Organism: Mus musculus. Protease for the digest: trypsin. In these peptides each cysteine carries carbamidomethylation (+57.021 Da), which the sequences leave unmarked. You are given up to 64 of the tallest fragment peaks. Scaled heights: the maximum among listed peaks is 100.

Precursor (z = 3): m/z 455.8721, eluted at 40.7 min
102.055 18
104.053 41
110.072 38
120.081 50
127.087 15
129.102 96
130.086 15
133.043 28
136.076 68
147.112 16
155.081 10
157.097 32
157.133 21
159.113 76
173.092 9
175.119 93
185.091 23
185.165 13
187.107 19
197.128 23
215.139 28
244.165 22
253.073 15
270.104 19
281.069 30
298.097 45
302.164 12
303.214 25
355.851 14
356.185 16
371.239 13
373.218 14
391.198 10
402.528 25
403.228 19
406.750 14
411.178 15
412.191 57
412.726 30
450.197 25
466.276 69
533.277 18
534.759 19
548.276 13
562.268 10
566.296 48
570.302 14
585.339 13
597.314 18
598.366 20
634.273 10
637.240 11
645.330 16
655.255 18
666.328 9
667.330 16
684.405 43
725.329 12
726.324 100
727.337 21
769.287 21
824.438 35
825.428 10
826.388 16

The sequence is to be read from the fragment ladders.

The precursor is at m/z 455.8721, its charge is 3+, and its neutral mass is 1364.594 Da.

Series: y; read from: C-terminus; start: water plus a proton (19.018):
y1 175.119: +156.101 = R
y2 303.214: +128.095 = K
y3 466.276: +163.062 = Y
y4 597.314: +131.038 = M
y6 826.388: +229.074 = a gap that may be D + N (this step gives no order)
What remains between the final y ion and the whole peptide (MH+)? 539.21 = a gap, not read here

b ions in order from the N-terminus, measured from a proton (1.007):
b2 298.097: +297.090 = a gap that may be C(+57.02) + H (this step gives no order)
b3 411.178: +113.081 = L/I
b5 655.255: +244.077 = a gap that may be D + E, or M(+15.99) + P (this step gives no order)
b6 769.287: +114.032 = N

b 411.178 plus y 826.388 differs from the neutral mass plus two protons by 129.04 = E
b 655.255 plus y 826.388 differs from the neutral mass plus two protons by 115.03 = D

Reading, N- to C-terminus: [gap 297.090]LEDNMYKR (unresolved stretches are given as masses). L stands for leucine or isoleucine, which have the same mass.

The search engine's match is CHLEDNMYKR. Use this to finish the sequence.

297.090: C(+57.02)H, 297.090 by calculation
Its calculated mass is 1364.597 Da, and the precursor gives 1364.594.

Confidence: near certain
Explained peaks: 102.06 = imm(E); 104.05 = imm(M); 110.07 = imm(H); 133.04 = a(1); 136.08 = imm(Y); 175.12 = y(1); 270.10 = a(2); 298.10 = b(2); 303.21 = y(2); 356.19 = y(5)(2+); 402.53 = y(9)(3+); 411.18 = b(3); 450.20 = prec-17(3+); 466.28 = y(3); 534.76 = y(8)(2+); 597.31 = y(4); 637.24 = b(5)-18; 655.26 = b(5); 769.29 = b(6); 826.39 = y(6)